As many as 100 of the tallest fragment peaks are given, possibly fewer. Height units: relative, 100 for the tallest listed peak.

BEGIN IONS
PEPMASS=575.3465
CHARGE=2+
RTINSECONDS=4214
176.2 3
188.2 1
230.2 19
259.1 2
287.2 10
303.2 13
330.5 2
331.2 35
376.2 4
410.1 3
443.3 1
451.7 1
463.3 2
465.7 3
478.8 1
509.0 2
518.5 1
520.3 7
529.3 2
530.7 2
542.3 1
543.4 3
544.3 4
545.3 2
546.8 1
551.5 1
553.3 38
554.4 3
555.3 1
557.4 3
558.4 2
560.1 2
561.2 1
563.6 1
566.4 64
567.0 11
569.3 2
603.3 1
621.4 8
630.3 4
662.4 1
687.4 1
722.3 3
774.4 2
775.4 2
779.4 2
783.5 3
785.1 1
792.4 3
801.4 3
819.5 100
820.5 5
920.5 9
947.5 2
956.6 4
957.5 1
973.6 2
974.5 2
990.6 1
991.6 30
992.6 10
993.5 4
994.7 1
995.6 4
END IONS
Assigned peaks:
| m/z | ion |
|---|---|
| 376.2 | y1 +K[TMT6plex] |
| 520.3 | y3 +GS |
| 621.4 | y4 +T |
| 722.3 | y5 +T |
| 819.5 | y6 +P |
| 331.2 | b1 +[TMT6plex]-T |
| 529.3 | b3 +PT |
| 630.3 | b4 +T |
| 774.4 | b6 +GS |
| 801.4 | y6-H2O |
| 303.2 | a1 |
| 566.4 | prec-H2O^2+ |
| 820.5 | y6 M+1 |
What it could be:
- [TMT6plex]-TPTTGSK[TMT6plex] (99%)
Modifications: a TMT 6/10/11-plex tag on the N-terminus and a TMT 6/10/11-plex tag on K7
Elemental formula: C44[13C]8H90N10[15N]2O16
Share of listed intensity explained: 54%
Cleavages seen: 5 of 6
Order taken from the database: G5-S6

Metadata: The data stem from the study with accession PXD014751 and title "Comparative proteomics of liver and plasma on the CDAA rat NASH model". Species: Rattus norvegicus. Sample details: strain: Han Wistar (RjHan:WI); time: 12 weeks on diet; diet: CDAA and CSAA animals mixed in one TMT plex. Proteins were cut into peptides with trypsin. The mass spectrometer used was Orbitrap Fusion Lumos, with CID as the fragmentation method. Fragment m/z values are accurate only to about 0.5.